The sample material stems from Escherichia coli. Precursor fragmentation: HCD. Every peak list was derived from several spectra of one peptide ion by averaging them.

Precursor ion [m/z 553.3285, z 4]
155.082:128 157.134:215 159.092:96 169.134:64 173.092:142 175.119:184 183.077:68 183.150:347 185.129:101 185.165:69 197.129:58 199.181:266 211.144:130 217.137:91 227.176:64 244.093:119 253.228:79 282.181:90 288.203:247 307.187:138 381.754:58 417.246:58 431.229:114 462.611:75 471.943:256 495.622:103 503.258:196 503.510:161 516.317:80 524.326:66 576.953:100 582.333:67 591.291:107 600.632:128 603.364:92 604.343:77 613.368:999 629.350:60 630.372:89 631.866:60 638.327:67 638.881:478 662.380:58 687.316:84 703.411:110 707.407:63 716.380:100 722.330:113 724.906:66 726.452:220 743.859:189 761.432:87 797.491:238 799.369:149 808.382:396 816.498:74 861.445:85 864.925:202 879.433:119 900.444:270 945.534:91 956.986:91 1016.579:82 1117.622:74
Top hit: KVKGVIHWVSAAHALPVEIR
Probability: 0.99
Mods: none
Theoretical neutral mass: 2209.2848 Da
Explained intensity: 47%
Backbone bonds with an ion: 12 of 19
Taxon: Escherichia coli
Fragment ions:
613.37 y5
638.88 b12(2+)
471.94 b13(3+)
288.20 y2
797.49 y7
726.45 y6
157.13 AL-CO internal
175.12 y1
307.19 y5(2+)
211.14 b2-NH3
495.62 b14(3+)
185.13 AL internal
159.09 imm(W)
603.36 b11(2+)
282.18 ALP internal
630.37 b12-NH3(2+)
516.32 y4
582.33 y11(2+)
724.91 y13(2+)
524.33 b9(2+)
169.13 PV-CO internal
707.41 b13(2+)
631.87 y12(2+)
381.75 b7(2+)
197.13 PV internal
417.25 y3